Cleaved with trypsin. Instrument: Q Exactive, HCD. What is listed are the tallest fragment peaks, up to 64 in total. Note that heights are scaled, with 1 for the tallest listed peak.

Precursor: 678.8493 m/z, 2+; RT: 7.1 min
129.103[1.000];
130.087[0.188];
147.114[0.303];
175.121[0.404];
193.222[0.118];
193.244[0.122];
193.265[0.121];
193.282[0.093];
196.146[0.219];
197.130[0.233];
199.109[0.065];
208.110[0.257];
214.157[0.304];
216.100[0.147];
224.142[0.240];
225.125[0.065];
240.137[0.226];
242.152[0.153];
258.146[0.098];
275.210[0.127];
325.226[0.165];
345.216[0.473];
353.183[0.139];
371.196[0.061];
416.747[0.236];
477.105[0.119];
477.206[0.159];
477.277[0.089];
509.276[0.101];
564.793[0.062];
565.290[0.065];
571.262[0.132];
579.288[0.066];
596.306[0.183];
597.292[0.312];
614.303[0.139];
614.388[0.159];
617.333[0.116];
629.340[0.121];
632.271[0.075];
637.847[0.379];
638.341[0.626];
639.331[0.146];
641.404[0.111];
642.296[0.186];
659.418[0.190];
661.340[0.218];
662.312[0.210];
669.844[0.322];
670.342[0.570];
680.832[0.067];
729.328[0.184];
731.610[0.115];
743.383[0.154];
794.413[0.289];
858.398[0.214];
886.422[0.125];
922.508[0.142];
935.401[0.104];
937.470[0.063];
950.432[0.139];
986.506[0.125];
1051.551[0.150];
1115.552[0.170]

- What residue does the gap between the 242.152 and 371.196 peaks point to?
  They sit 129.044 apart, and that matches glutamate (E) (residue mass 129.043).

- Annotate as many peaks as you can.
  147.114 -> y1 +K, 275.210 -> y2 +K, 509.276 -> y4 +SM(ox), 596.306 -> y5 +S, 743.383 -> y6 +F, 986.506 -> y8 +KD, 1115.552 -> y9 +E, 242.152 -> b2 +QL, 371.196 -> b3 +E, 129.103 -> y1-H2O, 130.087 -> y1-NH3, 579.288 -> y5-NH3, 794.413 -> y7-CH4SO, 922.508 -> y8-CH4SO, 1051.551 -> y9-CH4SO, 224.142 -> b2-H2O, 225.125 -> b2-NH3, 353.183 -> b3-H2O, 597.292 -> b5-NH3, 214.157 -> a2, 669.844 -> prec-H2O²⁺, 670.342 -> prec-NH3²⁺

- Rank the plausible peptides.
  QLEKDFSSM(ox)KK
Chance of being right: 99%

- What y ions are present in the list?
  y1, y2, y4, y5, y6, y8 and y9.